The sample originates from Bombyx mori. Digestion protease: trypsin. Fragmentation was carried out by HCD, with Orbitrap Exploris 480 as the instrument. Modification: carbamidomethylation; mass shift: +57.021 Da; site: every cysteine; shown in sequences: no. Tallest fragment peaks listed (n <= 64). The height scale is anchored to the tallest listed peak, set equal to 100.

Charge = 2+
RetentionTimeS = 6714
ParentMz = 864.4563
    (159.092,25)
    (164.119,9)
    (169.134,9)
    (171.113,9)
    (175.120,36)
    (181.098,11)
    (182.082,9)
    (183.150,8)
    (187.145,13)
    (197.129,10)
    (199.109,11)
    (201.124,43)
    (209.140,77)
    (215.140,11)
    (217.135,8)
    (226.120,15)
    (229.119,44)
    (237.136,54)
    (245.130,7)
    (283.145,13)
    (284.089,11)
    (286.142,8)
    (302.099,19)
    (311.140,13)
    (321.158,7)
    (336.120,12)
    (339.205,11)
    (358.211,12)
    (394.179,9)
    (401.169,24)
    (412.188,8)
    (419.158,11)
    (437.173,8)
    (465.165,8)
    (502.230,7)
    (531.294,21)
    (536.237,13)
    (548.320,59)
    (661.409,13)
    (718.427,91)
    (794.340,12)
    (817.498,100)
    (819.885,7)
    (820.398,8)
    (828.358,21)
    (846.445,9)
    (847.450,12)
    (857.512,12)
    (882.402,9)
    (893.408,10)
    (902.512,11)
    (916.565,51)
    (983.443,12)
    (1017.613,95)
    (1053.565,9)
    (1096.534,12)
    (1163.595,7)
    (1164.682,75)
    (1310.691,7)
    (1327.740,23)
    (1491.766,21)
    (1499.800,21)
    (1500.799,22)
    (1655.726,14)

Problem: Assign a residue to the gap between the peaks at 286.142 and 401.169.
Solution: The peaks are 115.027 apart, matching aspartate (D) with residue mass 115.027.

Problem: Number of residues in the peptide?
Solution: The peptide is 15 residues long.

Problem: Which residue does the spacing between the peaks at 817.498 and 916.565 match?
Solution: gap=99.067; residue=valine (V); residue mass=99.068

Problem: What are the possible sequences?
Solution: VEGDYFTVVGLPLYR
Confidence: 99%

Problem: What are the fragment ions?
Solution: y(7)+ = 817.50, y(9)+ = 1017.61, y(6)+ = 718.43, y(10)+ = 1164.68, y(4)+ = 548.32, y(8)+ = 916.57, b(2)+ = 229.12, a(2)+ = 201.12, y(1)+ = 175.12, b(4)+ = 401.17, y(11)+ = 1327.74, y(13)+ isotope = 1500.80, y(4)-NH3+ = 531.29, y(13)+ = 1499.80, EGD internal = 302.10, YF-CO internal = 283.15, y(5)+ = 661.41, YF internal = 311.14, GDY internal = 336.12, b(7)-H2O+ = 794.34, EGD-H2O internal = 284.09, b(8)-H2O+ = 893.41, YFT-H2O internal = 394.18, GL internal = 171.11, EGDY internal = 465.17, b(3)+ = 286.14, YFT internal = 412.19, y(2)-NH3+ = 321.16

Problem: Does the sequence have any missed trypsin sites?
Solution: The peptide contains none.

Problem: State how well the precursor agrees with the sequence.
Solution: Using the theoretical m/z of 864.4538, one obtains an error of +2.9 ppm.